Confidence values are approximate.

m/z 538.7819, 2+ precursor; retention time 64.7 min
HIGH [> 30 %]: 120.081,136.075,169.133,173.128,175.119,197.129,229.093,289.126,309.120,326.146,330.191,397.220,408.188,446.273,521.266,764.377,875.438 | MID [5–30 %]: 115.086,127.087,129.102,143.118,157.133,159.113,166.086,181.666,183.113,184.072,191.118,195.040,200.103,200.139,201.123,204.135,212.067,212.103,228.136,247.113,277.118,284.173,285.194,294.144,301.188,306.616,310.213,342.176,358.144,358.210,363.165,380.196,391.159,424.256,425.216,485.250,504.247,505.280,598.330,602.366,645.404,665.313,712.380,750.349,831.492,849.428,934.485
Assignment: AAGIVC(+57.02)FGPGK
How sure: 90%
Modified residues: carbamidomethylation on C6
Molecular formula: C48H77N13O13S
Calculated mass: 1075.5485 Da
Precursor mass error: +0.7 ppm
Matched intensity: 16%
Bonds covered: 8 of 10
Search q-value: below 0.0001
From protein: Phosphoribosylamine--glycine ligase (purD, P9WHM9)
Position in protein: 84-94
Organism: Mycobacterium tuberculosis
Neutral mass: 1075.549 Da
Residues whose order the peaks leave open: G10-K11
Ion assignments: {"204.14": "y2 +GK", "301.19": "y3 +P", "358.21": "y4 +G", "505.28": "y5 +F", "665.31": "y6 +C(+57.02)", "764.38": "y7 +V", "934.49": "y9 +GI", "200.10": "b3 +AAG", "129.10": "y1-H2O", "115.09": "a2", "120.08": "imm(F)"}

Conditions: The sample was obtained from Mycobacterium tuberculosis H37Rv. Proteins were digested with trypsin. What were the spectra measured on? Orbitrap Eclipse.